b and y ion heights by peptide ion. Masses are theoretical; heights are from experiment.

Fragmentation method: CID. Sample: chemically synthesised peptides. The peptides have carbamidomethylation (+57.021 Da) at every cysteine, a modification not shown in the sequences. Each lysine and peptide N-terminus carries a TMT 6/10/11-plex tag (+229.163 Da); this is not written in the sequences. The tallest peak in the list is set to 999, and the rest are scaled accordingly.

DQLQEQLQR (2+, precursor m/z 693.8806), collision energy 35
272.664 20 y4(2+)
303.178 80 y2
345.197 749 b1
401.214 10 y6(2+)
416.262 110 y3
457.756 30 y7(2+)
473.256 440 b2
521.786 20 y8(2+)
544.320 849 y4
586.340 649 b3
673.363 350 y5
714.398 749 b4
801.421 330 y6
843.441 999 b5
914.505 360 y7
971.500 779 b6
1042.564 839 y8
1084.584 450 b7
1212.642 619 b8

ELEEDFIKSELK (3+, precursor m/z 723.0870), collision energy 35
359.213 160 b1
376.276 210 y1
472.297 90 b2
489.360 50 y2
531.850 280 y5(2+)
588.392 110 y6(2+)
601.339 160 b3
618.402 10 y3
661.926 999 y7(2+)
705.434 70 y4
730.382 60 b4
731.913 60 b8(2+)
775.429 50 b9(2+)
783.961 190 y9(2+)
839.951 40 b10(2+)
845.409 500 b5
848.482 200 y10(2+)
896.493 200 b11(2+)
992.477 140 b6
1062.692 120 y5
1105.562 60 b7
1175.776 40 y6
1322.845 70 y7

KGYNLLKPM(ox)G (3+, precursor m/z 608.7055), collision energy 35
320.127 20 y3
404.260 10 b3(2+)
461.282 20 b4(2+)
517.824 20 b5(2+)
574.366 20 b6(2+)
587.428 999 b1
677.385 10 y4
752.995 80 b7(2+)
801.521 30 b8(2+)

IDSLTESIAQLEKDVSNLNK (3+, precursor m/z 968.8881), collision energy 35
343.254 92 b1
359.226 39 y4(2+)
376.276 276 y1
402.742 26 y5(2+)
452.277 26 y6(2+)
458.281 368 b2
490.319 184 y2
545.313 105 b3
603.403 145 y3
658.397 223 b4
688.419 289 y8(2+)
717.446 118 y4
752.940 131 y9(2+)
759.445 158 b5
804.478 381 y5
809.482 263 y10(2+)
873.512 315 y11(2+)
888.488 237 b6
903.546 657 y6
909.030 500 y12(2+)
944.046 381 b13(2+)
975.520 118 b7
1001.559 999 b14(2+)
1009.088 315 y14(2+)
1018.573 237 y7
1051.093 263 b15(2+)
1073.610 53 y15(2+)
1088.604 145 b8
1094.609 118 b16(2+)
1124.133 237 y16(2+)
1151.631 223 b17(2+)
1159.641 184 b9
1180.676 131 y17(2+)
1208.173 223 b18(2+)
1224.192 776 y18(2+)
1265.194 184 b19(2+)
1281.705 394 y19(2+)
1287.699 105 b10
1375.831 644 y8
1400.783 26 b11
1504.874 53 y9
1529.826 118 b12
1617.958 26 y10
1746.016 13 y11
1817.053 26 y12